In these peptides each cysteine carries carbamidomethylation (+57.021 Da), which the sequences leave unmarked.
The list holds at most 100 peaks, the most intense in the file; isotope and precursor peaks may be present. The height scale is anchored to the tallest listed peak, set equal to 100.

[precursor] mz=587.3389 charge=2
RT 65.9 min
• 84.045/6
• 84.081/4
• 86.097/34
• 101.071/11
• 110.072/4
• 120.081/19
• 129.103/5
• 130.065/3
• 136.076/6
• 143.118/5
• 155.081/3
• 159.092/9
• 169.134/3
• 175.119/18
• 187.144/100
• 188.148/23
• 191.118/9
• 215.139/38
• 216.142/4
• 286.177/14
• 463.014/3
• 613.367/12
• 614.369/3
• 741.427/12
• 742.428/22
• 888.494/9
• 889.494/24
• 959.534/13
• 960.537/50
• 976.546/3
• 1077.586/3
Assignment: TIAFGAPLVER
Certainty: 0.90
Alternative assignments: -
Chemical formula: C54H88N14O15; Monoisotopic mass: 1172.6554 Da; Error: +6.7 ppm; Explained intensity: 65%; Bond coverage: 5 of 10; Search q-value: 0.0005; Precursor neutral mass: 1172.663 Da; Residues whose order the peaks leave open: T1-I2, G5-A6, P7-E10
Interpreted peaks: E-H2O immonium 84.05, L/I immonium 86.10, F immonium 120.08, y1 175.12, a2 187.14, a2 M+1 188.15, b2 215.14, b2 M+1 216.14, b3 286.18, y5 613.37, y5 M+1 614.37, y7 741.43, y8 888.49, y9 959.53

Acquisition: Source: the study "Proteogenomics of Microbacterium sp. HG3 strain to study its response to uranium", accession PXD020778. Sample source (organism): Microbacterium sp. Sample conditions: strain: HG3. Protease: trypsin. Instrument | Q Exactive HF.